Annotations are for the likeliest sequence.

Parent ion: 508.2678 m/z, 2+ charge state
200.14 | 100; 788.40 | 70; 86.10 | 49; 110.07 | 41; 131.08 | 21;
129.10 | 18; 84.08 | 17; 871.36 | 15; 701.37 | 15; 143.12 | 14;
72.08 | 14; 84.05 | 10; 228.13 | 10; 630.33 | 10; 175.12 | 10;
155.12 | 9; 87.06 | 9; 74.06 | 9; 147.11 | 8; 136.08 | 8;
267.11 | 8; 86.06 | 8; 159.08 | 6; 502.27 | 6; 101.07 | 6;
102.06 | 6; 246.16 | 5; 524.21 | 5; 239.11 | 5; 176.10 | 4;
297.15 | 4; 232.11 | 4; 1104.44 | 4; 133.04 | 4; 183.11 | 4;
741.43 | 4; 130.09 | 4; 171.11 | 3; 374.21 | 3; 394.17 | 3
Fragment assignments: 175.12 (y1 +R) | 246.16 (y2 +A) | 374.21 (y3 +Q) | 502.27 (y4 +Q) | 630.33 (y5 +Q) | 701.37 (y6 +A) | 788.40 (y7 +S) | 228.13 (b2 +(cam)-GL) | 297.15 (b3-H2O) | 87.06 (a1) | 200.14 (a2) | 131.08 (internal SA-CO) | 159.08 (internal SA) | 84.05 (Imm-Q-NH3) | 86.10 (Imm-L/I) | 101.07 (Imm-Q)
Match: (cam)-GLSAQQQAR
How sure: medium

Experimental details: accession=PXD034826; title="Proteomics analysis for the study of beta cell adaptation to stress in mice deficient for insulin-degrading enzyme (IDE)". Material from Mus musculus was analysed. Sample conditions: strain: NOD; material: pancreatic islets. The sample was digested using trypsin. Data were collected on timsTOF. Charge deconvolution was applied to those fragments whose charge was readable.